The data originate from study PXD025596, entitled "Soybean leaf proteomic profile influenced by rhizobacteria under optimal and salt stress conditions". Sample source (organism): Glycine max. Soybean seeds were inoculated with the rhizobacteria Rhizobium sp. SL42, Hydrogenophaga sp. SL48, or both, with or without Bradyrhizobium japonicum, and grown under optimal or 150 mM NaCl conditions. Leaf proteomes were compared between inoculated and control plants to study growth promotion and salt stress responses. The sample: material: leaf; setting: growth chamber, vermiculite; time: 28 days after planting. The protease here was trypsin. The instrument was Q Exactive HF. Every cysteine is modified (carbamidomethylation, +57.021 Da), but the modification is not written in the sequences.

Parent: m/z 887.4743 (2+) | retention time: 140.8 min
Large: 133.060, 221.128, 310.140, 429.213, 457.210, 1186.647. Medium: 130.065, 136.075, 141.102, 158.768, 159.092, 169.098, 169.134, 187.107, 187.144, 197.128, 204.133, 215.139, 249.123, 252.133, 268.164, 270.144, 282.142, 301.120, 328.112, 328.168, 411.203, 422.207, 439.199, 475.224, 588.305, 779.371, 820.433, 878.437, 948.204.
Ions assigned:
y2-NH3 187.107
y2 204.133
PVA internal 268.164
b3-H2O 310.140
y4 422.207
b4-H2O 457.210
b4 475.224
b5 588.305
y8 820.433
y12 1186.647
Peptide: EPTFIPVAVGLLDSMGK
Confidence in the match: 0.90
Modifications: none; Error: -2.4 ppm; Backbone bonds with an ion: 5 of 16; Taxon: Glycine max; Residues whose order the peaks leave open: E1-F4, P6-V9, G10-D13, S14-M15, G16-K17